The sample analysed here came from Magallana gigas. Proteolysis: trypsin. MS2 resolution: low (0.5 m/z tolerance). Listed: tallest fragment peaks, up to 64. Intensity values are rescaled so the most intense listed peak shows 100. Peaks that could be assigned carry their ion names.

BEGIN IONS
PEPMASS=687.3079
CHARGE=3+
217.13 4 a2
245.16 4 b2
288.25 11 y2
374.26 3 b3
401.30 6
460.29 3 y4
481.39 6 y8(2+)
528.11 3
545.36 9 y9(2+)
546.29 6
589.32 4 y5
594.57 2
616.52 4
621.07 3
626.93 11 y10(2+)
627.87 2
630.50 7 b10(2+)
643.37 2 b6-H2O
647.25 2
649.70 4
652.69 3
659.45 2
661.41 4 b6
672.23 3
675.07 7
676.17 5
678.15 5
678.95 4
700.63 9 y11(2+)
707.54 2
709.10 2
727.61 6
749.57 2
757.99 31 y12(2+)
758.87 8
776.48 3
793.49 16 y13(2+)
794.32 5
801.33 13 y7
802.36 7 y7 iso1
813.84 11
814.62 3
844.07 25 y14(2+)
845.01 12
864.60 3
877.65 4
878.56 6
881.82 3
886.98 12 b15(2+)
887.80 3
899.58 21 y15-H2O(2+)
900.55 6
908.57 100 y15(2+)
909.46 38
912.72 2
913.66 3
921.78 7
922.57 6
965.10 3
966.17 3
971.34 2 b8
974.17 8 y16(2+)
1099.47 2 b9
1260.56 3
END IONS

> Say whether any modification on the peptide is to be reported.
Affirmative: carbamidomethylation on C10.

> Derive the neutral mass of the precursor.
The m/z less the proton mass (1.00728), all multiplied by 3, is 2058.902 Da.

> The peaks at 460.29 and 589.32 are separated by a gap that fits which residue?
Gap: 129.03 | Match: glutamate (E) | Residue mass: 129.04

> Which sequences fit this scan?
- LMETADFYKC[Carbamidomethyl]PDEGDLR	0.99

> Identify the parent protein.
Poly [ADP-ribose] polymerase (A0A8W8IRG6), residues 235 to 251 (other genes whose proteins hold it: 1).

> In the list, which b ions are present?
b2, b3, b6, b8, b9, b10 and b15.

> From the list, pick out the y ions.
y2, y4, y5, y7, y8, y9, y10, y11, y12, y13, y14, y15 and y16.